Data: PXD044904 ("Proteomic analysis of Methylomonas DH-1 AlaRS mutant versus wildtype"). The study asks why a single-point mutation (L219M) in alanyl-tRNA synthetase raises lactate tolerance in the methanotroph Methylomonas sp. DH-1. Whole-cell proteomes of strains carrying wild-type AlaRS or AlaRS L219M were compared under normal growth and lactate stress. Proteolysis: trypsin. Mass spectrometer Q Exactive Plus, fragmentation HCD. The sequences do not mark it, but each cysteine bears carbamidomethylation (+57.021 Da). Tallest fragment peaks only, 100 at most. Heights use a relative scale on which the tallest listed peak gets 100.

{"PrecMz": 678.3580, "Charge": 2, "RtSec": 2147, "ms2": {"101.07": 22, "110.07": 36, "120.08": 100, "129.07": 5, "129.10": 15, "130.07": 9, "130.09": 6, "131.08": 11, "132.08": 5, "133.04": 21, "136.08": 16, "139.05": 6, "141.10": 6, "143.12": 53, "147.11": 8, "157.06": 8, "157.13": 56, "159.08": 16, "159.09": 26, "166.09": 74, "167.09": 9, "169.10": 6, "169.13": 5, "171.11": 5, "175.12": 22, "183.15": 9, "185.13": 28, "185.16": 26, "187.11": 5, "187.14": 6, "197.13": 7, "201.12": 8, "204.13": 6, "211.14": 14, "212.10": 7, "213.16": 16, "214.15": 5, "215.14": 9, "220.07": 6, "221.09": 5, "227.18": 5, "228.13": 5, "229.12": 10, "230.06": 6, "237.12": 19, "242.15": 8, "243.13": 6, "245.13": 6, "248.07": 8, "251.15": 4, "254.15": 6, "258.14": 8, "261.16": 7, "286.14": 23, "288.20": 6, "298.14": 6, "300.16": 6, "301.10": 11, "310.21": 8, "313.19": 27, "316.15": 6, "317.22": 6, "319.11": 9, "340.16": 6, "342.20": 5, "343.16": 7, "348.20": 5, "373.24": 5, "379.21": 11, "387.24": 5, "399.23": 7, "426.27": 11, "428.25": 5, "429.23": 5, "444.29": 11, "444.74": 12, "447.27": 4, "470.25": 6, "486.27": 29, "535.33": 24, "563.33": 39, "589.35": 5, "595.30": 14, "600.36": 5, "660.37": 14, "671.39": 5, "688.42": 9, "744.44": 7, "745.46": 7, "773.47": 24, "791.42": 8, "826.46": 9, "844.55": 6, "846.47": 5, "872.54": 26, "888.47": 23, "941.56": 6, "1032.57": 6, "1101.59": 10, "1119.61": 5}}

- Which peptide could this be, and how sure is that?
  1. AIQLHPLVCSAF - 99%

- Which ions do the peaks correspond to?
  101.07 (immonium Q); 110.07 (immonium H); 120.08 (immonium F); 133.04 (immonium C(cam)); 157.13 (a2+); 166.09 (y1+); 185.13 (b2+); 237.12 (y2+); 301.10 (internal-CSA-H2O); 310.21 (internal-PLV); 313.19 (b3+); 319.11 (internal-CSA); 348.20 (internal-LHP); 387.24 (b7++); 426.27 (b4+); 447.27 (internal-HPLV); 470.25 (internal-PLVC); 535.33 (a5+); 563.33 (b5+); 773.47 (b7+); 844.55 (a8+); 872.54 (b8+); 1032.57 (b9+); 1101.59 (b10-H2O+); 1119.61 (b10+)